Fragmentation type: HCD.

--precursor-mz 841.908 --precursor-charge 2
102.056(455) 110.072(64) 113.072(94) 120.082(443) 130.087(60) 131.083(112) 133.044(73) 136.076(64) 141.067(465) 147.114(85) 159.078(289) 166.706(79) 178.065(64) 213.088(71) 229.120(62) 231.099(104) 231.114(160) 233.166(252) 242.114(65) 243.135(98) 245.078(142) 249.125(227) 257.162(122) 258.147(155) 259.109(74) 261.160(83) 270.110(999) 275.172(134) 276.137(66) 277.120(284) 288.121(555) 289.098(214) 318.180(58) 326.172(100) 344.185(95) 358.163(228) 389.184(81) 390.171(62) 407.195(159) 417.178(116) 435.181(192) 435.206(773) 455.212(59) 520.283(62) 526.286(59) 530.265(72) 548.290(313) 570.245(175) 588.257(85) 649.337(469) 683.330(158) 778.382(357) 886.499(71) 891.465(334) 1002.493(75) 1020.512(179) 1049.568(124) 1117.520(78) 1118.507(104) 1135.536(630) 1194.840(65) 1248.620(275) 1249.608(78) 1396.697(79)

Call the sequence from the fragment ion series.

The precursor at m/z 841.908 with charge 2+ has a neutral mass of 1681.801 Da.

Reading from the C-terminal end, the y series starts at water plus a proton (19.018):
y1 147.114: +128.096 = K
y2 275.172: +128.058 = Q
y3 435.206: +160.034 = C(+57.02)
y4 548.290: +113.084 = L/I
y5 649.337: +101.047 = T
y6 778.382: +129.045 = E
y7 891.465: +113.083 = L/I
y8 1020.512: +129.047 = E
From the end of the y ladder to the whole peptide (MH+): 662.30 = a stretch of undetermined residues

Reading the b ions from the N-terminus, with a proton (1.007) as the start:
b2 159.078: +158.071 = a mass that would fit A + S, or G + T
b3 288.121: +129.043 = E
b? 1135.536: +847.415 = a stretch of undetermined residues
b? 1248.620: +113.084 = L/I
From the final b ion to the full peptide (MH+, water subtracted): 416.18 = a stretch of undetermined residues

Across the two ladders, b 288.121 to the complement of y 1020.512: 375.18 = a stretch of undetermined residues

Result: [158.071 Da]E[375.18 Da]ELETLC(cam)QK, incomplete where a mass is shown. I and L are not distinguished.

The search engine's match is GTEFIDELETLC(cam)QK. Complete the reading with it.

- GT: calculated 158.069, observed 158.071
- FID: calculated 375.179, observed 375.18
The whole peptide comes to 1681.787 Da, against 1681.801 measured.

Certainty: confident
Annotated peaks: [(102.056, "imm E"), (120.082, "imm F"), (130.087, "y1-NH3"), (131.083, "a2"), (133.044, "imm C(cam)"), (141.067, "b2-H2O"), (147.114, "y1"), (159.078, "b2"), (213.088, "internal TE-H2O"), (229.120, "internal ID"), (231.099, "internal TE"), (233.166, "internal FI-CO"), (243.135, "internal EL"), (245.078, "internal DE"), (249.125, "internal EF-CO"), (257.162, "y2-H2O"), (258.147, "y2-NH3"), (259.109, "internal EF-H2O"), (261.160, "internal FI"), (270.110, "b3-H2O"), (275.172, "y2"), (277.120, "internal EF"), (288.121, "b3"), (289.098, "internal C(cam)Q"), (326.172, "internal LET-H2O"), (344.185, "internal LET"), (358.163, "internal IDE"), (417.178, "b4-H2O"), (435.206, "y3"), (530.265, "b5-H2O"), (548.290, "y4"), (649.337, "y5"), (778.382, "y6"), (891.465, "y7"), (1002.493, "y8-H2O"), (1020.512, "y8"), (1117.520, "b10-H2O"), (1118.507, "y9-NH3"), (1135.536, "b10"), (1248.620, "b11")]